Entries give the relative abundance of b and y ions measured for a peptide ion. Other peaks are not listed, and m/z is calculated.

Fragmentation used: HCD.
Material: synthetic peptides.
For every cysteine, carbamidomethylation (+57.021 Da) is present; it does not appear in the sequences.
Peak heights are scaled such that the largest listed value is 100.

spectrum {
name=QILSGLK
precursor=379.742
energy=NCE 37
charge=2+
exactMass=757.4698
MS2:
147.113 ... 96 <y1>; 242.150 ... 2 <b2>; 260.197 ... 28 <y2>; 317.218 ... 42 <y3>; 404.250 ... 100 <y4>; 517.334 ... 45 <y5>; 630.419 ... 2 <y6>
}

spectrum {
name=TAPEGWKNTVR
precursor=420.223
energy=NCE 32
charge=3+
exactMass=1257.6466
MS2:
173.092 ... 39 <b2>; 175.119 ... 28 <y1>; 274.187 ... 7 <y2>; 309.190 ... 7 <y5^2>; 375.235 ... 23 <y3>; 402.230 ... 4 <y6^2>; 430.741 ... 33 <y7^2>; 489.278 ... 59 <y4>
495.262 ... 30 <y8^2>; 543.788 ... 100 <y9^2>; 579.307 ... 7 <y10^2>; 617.373 ... 43 <y5>; 803.452 ... 10 <y6>; 860.474 ... 59 <y7>; 989.516 ... 28 <y8>
}

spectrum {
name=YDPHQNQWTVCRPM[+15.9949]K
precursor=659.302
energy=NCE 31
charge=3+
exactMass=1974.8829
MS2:
147.113 ... 14 <y1>; 279.098 ... 51 <b2>; 391.201 ... 11 <y3>; 403.704 ... 20 <y6^2>; 442.188 ... 6 <b7^2>; 454.228 ... 20 <y7^2>; 535.228 ... 3 <b8^2>; 585.752 ... 3 <b9^2>
611.297 ... 6 <y9^2>; 641.268 ... 9 <b5>; 668.318 ... 20 <y10^2>; 707.333 ... 77 <y5>; 732.348 ... 43 <y11^2>; 755.311 ... 6 <b6>; 800.877 ... 40 <y12^2>; 806.401 ... 71 <y6>
841.878 ... 9 <b13^2>; 849.404 ... 100 <y13^2>; 883.369 ... 34 <b7>; 906.917 ... 6 <y14^2>; 907.449 ... 89 <y7>; 1093.528 ... 23 <y8>
}

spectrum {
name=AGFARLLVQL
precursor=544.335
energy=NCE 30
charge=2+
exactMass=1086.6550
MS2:
129.066 ... 5 <b2>; 132.102 ... 15 <y1>; 260.160 ... 24 <y2>; 276.134 ... 5 <b3>; 308.682 ... 3 <b6^2>; 359.229 ... 7 <y3>; 365.224 ... 13 <b7^2>; 414.758 ... 11 <b8^2>
478.787 ... 4 <b9^2>; 503.272 ... 7 <b5>; 616.357 ... 11 <b6>; 729.441 ... 69 <b7>; 741.498 ... 4 <y6>; 812.535 ... 9 <y7>; 828.509 ... 100 <b8>; 956.568 ... 23 <b9>
959.604 ... 2 <y8>
}

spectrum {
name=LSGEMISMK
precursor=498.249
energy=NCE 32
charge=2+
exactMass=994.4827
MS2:
147.113 ... 13 <y1>; 201.123 ... 35 <b2>; 278.153 ... 11 <y2>; 365.185 ... 49 <y3>; 387.187 ... 3 <b4>; 478.269 ... 17 <y4>; 609.310 ... 23 <y5>; 738.352 ... 8 <y6>
795.374 ... 77 <y7>; 882.406 ... 100 <y8>
}

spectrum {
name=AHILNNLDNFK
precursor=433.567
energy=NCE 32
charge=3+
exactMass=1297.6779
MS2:
147.113 ... 36 <y1>; 209.103 ... 76 <b2>; 275.161 ... 2 <b5^2>; 294.181 ... 33 <y2>; 318.671 ... 1 <y5^2>; 322.187 ... 96 <b3>; 332.182 ... 4 <b6^2>; 408.224 ... 36 <y3>
435.271 ... 29 <b4>; 523.251 ... 100 <y4>; 549.314 ... 29 <b5>; 636.335 ... 17 <y5>; 663.357 ... 38 <b6>; 750.378 ... 3 <y6>
}